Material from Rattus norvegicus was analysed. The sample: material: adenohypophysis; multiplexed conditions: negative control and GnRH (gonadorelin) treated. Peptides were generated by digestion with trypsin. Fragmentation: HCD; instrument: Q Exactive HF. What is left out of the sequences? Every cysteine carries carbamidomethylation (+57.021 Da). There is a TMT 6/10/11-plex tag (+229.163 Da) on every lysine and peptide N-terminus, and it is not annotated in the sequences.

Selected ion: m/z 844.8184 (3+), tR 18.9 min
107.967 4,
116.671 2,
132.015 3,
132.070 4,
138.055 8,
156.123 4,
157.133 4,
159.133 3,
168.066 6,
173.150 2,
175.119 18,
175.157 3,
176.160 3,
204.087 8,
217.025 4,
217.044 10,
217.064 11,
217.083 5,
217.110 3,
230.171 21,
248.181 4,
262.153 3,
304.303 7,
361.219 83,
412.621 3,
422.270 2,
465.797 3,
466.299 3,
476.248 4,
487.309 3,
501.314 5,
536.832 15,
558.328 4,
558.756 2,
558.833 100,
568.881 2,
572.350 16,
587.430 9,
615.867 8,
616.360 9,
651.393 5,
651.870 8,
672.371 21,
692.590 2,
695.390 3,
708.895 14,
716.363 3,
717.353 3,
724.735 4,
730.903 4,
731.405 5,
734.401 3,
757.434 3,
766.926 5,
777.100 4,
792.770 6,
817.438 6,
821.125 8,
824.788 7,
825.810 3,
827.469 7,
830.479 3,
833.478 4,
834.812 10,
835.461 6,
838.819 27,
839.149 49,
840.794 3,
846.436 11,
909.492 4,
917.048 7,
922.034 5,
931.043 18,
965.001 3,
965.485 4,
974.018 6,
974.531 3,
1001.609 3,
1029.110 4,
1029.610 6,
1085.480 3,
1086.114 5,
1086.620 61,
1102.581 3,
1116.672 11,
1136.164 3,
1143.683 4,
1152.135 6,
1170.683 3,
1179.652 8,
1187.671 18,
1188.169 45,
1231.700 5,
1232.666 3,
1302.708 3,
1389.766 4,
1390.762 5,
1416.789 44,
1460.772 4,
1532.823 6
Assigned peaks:
175.12 y1
262.15 y2
361.22 y3
476.25 y4
672.37 y6
1029.61 y7
1116.67 y8
558.83 y8²⁺
1231.70 y9
1302.71 y10
651.87 y10²⁺
1389.77 y11
695.39 y11²⁺
1460.77 y12
730.90 y12²⁺
909.49 y16²⁺
587.43 b1
422.27 b3²⁺
465.80 b4²⁺
1001.61 b5
501.31 b5²⁺
536.83 b6²⁺
1143.68 b7
572.35 b7²⁺
615.87 b8²⁺
651.39 b9²⁺
1416.79 b10
708.90 b10²⁺
931.04 b12²⁺
1029.11 b14²⁺
1086.62 b15²⁺
1136.16 b16²⁺
1179.65 b17²⁺
965.00 y17-NH3²⁺
922.03 b12-H2O²⁺
1170.68 b17-H2O²⁺
838.82 precursor-H2O³⁺
839.15 precursor-NH3³⁺
230.17 intact tag
466.30 b4²⁺+i
731.41 y12²⁺+i
1390.76 y11+i
Top candidate: KQQSAAASADSKPVDVSR, probability 99%
Molecular formula: C99[13C]12H189N28[15N]3O35; Monoisotopic mass: 2531.4276 Da; Explained intensity: 65%; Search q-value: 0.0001; Species: Rattus norvegicus; Observed mass: 2531.433 Da; Order not fixed by the main ion series: P13-V14